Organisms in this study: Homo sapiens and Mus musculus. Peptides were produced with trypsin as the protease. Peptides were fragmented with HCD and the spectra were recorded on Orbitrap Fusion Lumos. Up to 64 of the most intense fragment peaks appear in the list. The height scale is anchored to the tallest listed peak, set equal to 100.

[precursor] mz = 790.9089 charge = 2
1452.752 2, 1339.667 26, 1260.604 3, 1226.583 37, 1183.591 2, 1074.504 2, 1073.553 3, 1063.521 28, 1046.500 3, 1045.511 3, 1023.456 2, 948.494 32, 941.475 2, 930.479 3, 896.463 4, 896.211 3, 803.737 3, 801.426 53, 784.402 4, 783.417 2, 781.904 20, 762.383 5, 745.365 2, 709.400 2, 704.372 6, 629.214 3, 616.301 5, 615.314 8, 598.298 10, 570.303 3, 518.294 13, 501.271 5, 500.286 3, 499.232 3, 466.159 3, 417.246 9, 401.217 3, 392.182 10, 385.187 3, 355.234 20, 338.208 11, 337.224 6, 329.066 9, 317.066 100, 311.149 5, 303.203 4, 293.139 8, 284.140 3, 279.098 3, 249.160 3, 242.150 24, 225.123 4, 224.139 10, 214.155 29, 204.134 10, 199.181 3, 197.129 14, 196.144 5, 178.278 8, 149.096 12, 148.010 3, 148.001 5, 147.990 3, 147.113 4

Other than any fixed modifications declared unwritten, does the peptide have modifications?
No, none to report.

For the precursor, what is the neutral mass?
1579.803 Da, found by subtracting 1.00728 from the m/z and multiplying the difference by 2.

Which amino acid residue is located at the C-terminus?
Lysine (K).

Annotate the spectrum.
147.113 y1 | 204.134 y2 | 214.155 a2 | 224.139 b2-H2O | 225.123 b2-NH3 | 242.150 b2 | 279.098 int. YD | 284.140 int. PW | 303.203 y3 | 337.224 b3-H2O | 338.208 b3-NH3 | 355.234 b3 | 385.187 int. PWT | 392.182 int. LYD | 401.217 y7++ | 417.246 y4 | 499.232 int. PWTN | 500.286 b4-H2O | 501.271 b4-NH3 | 518.294 b4 | 598.298 int. PWTNV | 615.314 b5-H2O | 616.301 b5-NH3 | 704.372 y6 | 762.383 b6-H2O | 781.904 parent-H2O++ | 783.417 y7-H2O | 784.402 y7-NH3 | 801.426 y7 | 930.479 y8-H2O | 948.494 y8 | 1045.511 b8-H2O | 1046.500 b8-NH3 | 1063.521 b8 | 1226.583 y10 | 1260.604 b10-H2O | 1339.667 y11 | 1452.752 y12

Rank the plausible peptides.
1) QLLYDFPWTNVGK: firm